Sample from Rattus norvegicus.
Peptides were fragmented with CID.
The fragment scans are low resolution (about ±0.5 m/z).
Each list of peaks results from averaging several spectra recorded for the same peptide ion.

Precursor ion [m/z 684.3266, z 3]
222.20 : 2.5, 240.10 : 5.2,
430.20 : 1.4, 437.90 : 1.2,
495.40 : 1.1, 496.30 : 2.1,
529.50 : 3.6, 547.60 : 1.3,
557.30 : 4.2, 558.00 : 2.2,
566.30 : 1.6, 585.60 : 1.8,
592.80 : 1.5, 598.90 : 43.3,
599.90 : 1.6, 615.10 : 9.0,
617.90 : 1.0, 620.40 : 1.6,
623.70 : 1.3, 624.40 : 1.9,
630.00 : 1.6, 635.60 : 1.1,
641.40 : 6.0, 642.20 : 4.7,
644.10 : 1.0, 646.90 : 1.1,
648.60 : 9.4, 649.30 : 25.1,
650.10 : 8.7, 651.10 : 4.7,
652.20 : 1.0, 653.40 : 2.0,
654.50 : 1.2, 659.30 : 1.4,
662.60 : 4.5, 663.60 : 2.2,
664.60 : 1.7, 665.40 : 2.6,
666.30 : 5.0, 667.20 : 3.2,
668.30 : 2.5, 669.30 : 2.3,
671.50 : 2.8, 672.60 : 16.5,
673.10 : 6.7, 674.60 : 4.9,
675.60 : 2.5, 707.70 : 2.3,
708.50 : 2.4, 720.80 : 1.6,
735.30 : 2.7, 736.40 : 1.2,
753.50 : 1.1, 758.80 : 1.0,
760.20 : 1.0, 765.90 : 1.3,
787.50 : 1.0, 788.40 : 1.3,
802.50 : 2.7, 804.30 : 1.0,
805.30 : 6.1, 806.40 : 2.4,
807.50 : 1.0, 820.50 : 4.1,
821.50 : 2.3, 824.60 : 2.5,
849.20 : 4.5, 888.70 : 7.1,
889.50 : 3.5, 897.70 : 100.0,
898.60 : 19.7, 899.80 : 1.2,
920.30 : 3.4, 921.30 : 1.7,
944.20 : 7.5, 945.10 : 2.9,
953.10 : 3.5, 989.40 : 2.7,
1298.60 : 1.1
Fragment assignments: y6 (805.30); y7 (920.30); y8++ (529.50); y13++ (820.50); y14++ (849.20); y15++ (897.70); y15+++ (598.90); b2-H2O (240.10); b7-H2O (735.30); b11-H2O++ (615.10); b7-H2O 13C (736.40); y6 13C (806.40); y7 13C (921.30)
Best hit: EKPGPEDKLHDQC(+57.02)SPWK - 0.99
Mods: carbamidomethylation on C13; Elemental formula: C89H135N25O29S; Calculated mass: 2049.9578 Da; Intensity explained: 45%; Backbone bonds with an ion: 6 of 16